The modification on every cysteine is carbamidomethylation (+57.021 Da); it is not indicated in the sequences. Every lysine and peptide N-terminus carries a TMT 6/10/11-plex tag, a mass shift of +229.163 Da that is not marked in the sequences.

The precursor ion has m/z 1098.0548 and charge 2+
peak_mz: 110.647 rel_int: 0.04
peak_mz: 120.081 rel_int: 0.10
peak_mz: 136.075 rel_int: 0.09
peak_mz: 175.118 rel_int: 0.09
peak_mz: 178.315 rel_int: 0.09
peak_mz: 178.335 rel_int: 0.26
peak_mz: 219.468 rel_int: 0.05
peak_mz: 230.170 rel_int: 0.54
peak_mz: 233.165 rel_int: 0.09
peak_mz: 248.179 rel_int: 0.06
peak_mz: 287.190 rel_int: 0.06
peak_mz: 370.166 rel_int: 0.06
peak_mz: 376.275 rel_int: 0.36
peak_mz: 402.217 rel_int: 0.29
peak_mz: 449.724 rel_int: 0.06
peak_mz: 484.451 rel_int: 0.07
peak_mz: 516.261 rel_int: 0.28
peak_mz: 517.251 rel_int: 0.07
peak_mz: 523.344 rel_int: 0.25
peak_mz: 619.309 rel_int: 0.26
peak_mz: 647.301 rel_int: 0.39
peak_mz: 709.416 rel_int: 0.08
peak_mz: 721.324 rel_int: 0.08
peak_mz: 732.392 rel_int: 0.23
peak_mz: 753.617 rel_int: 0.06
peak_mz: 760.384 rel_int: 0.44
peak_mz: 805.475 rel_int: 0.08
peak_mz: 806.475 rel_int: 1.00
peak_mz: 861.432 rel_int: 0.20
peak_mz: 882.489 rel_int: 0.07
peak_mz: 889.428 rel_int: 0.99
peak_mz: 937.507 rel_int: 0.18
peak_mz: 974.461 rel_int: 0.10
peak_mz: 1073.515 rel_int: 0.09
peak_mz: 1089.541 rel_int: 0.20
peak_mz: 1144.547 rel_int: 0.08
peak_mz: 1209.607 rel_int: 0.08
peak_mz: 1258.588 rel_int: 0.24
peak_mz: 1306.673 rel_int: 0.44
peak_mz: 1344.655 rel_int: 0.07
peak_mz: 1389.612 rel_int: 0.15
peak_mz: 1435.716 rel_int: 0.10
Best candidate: GDNMLEPSANMPWFK, very strong
Elemental formula: C93[13C]8H153N21[15N]2O27S2
Calculated mass: 2194.0957 Da
Mass error: -0.3 ppm
Explained intensity: 83%
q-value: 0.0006
Precursor neutral mass: 2194.095 Da
Termini: one end was not made by the enzyme
Fragment ions:
peak_mz: 110.647 rel_int: 0.04 ion: n/a
peak_mz: 120.081 rel_int: 0.10 ion: imm. F
peak_mz: 136.075 rel_int: 0.09 ion: n/a
peak_mz: 175.118 rel_int: 0.09 ion: n/a
peak_mz: 178.315 rel_int: 0.09 ion: n/a
peak_mz: 178.335 rel_int: 0.26 ion: n/a
peak_mz: 219.468 rel_int: 0.05 ion: n/a
peak_mz: 230.170 rel_int: 0.54 ion: cleaved tag
peak_mz: 233.165 rel_int: 0.09 ion: n/a
peak_mz: 248.179 rel_int: 0.06 ion: n/a
peak_mz: 287.190 rel_int: 0.06 ion: b1
peak_mz: 370.166 rel_int: 0.06 ion: n/a
peak_mz: 376.275 rel_int: 0.36 ion: y1
peak_mz: 402.217 rel_int: 0.29 ion: b2
peak_mz: 449.724 rel_int: 0.06 ion: n/a
peak_mz: 484.451 rel_int: 0.07 ion: n/a
peak_mz: 516.261 rel_int: 0.28 ion: b3
peak_mz: 517.251 rel_int: 0.07 ion: n/a
peak_mz: 523.344 rel_int: 0.25 ion: y2
peak_mz: 619.309 rel_int: 0.26 ion: a4
peak_mz: 647.301 rel_int: 0.39 ion: b4
peak_mz: 709.416 rel_int: 0.08 ion: y3
peak_mz: 721.324 rel_int: 0.08 ion: n/a
peak_mz: 732.392 rel_int: 0.23 ion: a5
peak_mz: 753.617 rel_int: 0.06 ion: n/a
peak_mz: 760.384 rel_int: 0.44 ion: b5
peak_mz: 805.475 rel_int: 0.08 ion: n/a
peak_mz: 806.475 rel_int: 1.00 ion: y4
peak_mz: 861.432 rel_int: 0.20 ion: a6
peak_mz: 882.489 rel_int: 0.07 ion: n/a
peak_mz: 889.428 rel_int: 0.99 ion: b6
peak_mz: 937.507 rel_int: 0.18 ion: y5
peak_mz: 974.461 rel_int: 0.10 ion: n/a
peak_mz: 1073.515 rel_int: 0.09 ion: b8
peak_mz: 1089.541 rel_int: 0.20 ion: precursor-NH3^2
peak_mz: 1144.547 rel_int: 0.08 ion: b9
peak_mz: 1209.607 rel_int: 0.08 ion: y8
peak_mz: 1258.588 rel_int: 0.24 ion: b10
peak_mz: 1306.673 rel_int: 0.44 ion: y9
peak_mz: 1344.655 rel_int: 0.07 ion: n/a
peak_mz: 1389.612 rel_int: 0.15 ion: b11
peak_mz: 1435.716 rel_int: 0.10 ion: y10

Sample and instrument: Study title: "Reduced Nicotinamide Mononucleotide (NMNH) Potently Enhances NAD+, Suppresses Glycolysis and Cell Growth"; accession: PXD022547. Sample source (organism): Homo sapiens. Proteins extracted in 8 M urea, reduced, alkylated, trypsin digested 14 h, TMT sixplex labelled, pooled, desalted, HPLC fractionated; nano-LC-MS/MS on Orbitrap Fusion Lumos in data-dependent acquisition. Conditions of this sample: material: cultured cells. The proteins underwent trypsin digestion. The spectra come from Orbitrap Fusion Lumos, and fragmentation was by HCD.